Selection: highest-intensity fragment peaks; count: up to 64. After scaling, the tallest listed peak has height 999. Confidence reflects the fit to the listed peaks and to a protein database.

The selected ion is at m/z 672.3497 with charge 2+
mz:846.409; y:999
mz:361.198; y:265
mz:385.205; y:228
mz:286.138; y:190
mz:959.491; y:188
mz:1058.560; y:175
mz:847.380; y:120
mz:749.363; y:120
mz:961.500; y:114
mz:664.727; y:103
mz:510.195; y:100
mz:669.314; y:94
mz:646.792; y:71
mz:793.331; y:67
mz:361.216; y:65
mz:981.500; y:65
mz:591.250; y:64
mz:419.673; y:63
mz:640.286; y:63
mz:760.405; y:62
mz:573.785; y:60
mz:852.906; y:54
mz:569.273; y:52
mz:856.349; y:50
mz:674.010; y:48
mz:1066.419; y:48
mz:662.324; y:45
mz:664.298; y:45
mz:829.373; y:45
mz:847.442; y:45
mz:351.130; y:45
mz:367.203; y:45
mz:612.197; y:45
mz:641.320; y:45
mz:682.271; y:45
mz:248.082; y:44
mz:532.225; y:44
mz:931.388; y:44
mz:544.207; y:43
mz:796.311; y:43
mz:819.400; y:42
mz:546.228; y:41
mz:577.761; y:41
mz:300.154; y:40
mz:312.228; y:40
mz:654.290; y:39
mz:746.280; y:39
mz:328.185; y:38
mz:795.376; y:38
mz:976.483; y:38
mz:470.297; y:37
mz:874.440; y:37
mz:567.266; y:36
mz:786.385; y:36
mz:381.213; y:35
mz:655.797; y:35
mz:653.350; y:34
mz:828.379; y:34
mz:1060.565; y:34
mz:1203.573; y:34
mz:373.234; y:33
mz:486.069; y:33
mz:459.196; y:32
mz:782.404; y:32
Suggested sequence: DAVVIPSSVDWR
Match confidence: likely, 80%
Other candidates: DAVVLPSSVDWR - unlikely, 20%
Measured neutral mass: 1342.685 Da
Ion assignments (top candidate):
| m/z | ion |
|---|---|
| 361.198 | y2 |
| 662.324 | y5 |
| 749.363 | y6 |
| 846.409 | y7 |
| 959.491 | y8 |
| 1058.560 | y9 |
| 286.138 | b3 |
| 385.205 | b4 |
| 459.196 | y3-NH3 |
| 829.373 | y7-NH3 |
| 312.228 | internal VVI |

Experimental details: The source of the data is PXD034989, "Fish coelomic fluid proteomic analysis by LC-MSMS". The protease used was trypsin. MS/MS acquired on timsTOF Pro.